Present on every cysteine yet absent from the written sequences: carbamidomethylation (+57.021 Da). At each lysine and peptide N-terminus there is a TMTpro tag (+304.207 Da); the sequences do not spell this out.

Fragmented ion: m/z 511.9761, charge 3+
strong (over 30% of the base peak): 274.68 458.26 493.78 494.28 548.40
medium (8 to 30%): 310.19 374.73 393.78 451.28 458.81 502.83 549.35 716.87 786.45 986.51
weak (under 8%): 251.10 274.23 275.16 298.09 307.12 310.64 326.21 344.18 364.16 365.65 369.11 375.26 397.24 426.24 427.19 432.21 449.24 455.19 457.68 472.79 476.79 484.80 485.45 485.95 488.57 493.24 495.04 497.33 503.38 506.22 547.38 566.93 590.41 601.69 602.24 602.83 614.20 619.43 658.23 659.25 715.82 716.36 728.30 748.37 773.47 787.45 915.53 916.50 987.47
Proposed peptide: VGEPVEAPK
Certainty: 99%
Calculated mass: 1532.9059 Da
Mass error: +0.3 ppm
Intensity explained: 69%
Precursor neutral mass: 1532.906 Da
Fragment matches: 451.28 = y(1), 548.40 = y(2), 274.68 = y(2)^2+, 619.43 = y(3), 310.19 = y(3)^2+, 748.37 = y(4), 374.73 = y(4)^2+, 590.41 = b(3), 344.18 = b(4)^2+, 786.45 = b(5), 393.78 = b(5)^2+, 915.53 = b(6), 458.26 = b(6)^2+, 986.51 = b(7), 493.78 = b(7)^2+, 549.35 = y(2) M+1, 787.45 = b(5) M+1, 916.50 = b(6) M+1, 987.47 = b(7) M+1

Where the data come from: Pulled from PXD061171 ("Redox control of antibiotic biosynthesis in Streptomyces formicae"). The sample was prepared from Streptomyces formicae. For digestion, trypsin was used. The instrument was Orbitrap Eclipse, and the fragmentation method was CID. Fragment tolerance: 0.5 m/z.